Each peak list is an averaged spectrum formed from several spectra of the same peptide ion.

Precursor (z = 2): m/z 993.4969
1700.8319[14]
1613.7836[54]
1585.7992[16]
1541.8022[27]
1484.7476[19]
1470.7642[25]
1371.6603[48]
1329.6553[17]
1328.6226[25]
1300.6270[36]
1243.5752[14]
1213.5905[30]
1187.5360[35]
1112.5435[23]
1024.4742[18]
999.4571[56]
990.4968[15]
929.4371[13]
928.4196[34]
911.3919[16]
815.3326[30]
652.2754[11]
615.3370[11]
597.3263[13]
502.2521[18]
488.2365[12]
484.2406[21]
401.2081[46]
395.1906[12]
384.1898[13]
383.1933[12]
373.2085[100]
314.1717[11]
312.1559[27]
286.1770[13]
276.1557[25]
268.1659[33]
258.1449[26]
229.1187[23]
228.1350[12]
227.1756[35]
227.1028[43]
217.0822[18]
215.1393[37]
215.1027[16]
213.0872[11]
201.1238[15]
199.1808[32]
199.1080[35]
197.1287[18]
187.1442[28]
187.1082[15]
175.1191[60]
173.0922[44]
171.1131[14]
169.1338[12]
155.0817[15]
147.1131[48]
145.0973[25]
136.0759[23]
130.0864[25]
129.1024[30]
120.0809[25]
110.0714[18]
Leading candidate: ATLDTLALYLAC[+57.0215]GIDPEK with a sodium ion in place of a proton (+21.982 Da); the site is not settled
Confidence in the match: 0.99
Other possibilities: none in contention
Protein: Tryptophan--tRNA ligase (trpS, P00954); Residues: 59-76
What each peak is: {"147.1131": "y1 +K", "276.1557": "y2 +E", "373.2085": "y3 +P", "911.3919": "y8", "1024.4742": "y9 +L", "1187.5360": "y10 +Y", "1300.6270": "y11 +L", "1371.6603": "y12 +A", "1484.7476": "y13 +L", "1585.7992": "y14 +T", "1700.8319": "y15 +D", "173.0922": "b2 +AT", "286.1770": "b3 +L", "401.2081": "b4 +D", "502.2521": "b5 +T", "615.3370": "b6 +L", "1613.7836": "b15", "129.1024": "y1-H2O", "130.0864": "y1-NH3", "258.1449": "y2-H2O", "155.0817": "b2-H2O", "268.1659": "b3-H2O", "383.1933": "b4-H2O", "484.2406": "b5-H2O", "597.3263": "b6-H2O", "145.0973": "a2", "171.1131": "GI internal", "187.1442": "TL-CO internal", "197.1287": "TL-H2O internal", "199.1080": "PE-CO internal", "201.1238": "LD-CO internal", "215.1393": "TL internal", "217.0822": "DT internal", "227.1028": "PE internal", "229.1187": "LD internal", "136.0759": "imm. Y"}

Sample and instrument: Source species: Escherichia coli. Fragmentation type: HCD.